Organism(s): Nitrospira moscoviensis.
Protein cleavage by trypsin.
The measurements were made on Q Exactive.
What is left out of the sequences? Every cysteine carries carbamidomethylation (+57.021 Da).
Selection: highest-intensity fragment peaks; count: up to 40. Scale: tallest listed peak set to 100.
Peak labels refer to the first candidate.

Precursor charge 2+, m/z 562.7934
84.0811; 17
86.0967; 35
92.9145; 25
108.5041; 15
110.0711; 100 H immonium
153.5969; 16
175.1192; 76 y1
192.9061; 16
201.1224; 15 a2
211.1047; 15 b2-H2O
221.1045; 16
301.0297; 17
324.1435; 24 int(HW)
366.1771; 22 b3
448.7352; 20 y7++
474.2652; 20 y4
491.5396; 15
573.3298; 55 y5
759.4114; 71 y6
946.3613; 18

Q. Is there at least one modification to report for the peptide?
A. No modifications to list.

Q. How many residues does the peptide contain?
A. A total of 9 residues.

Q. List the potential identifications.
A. VEHWVVAER
Confidence: 0.99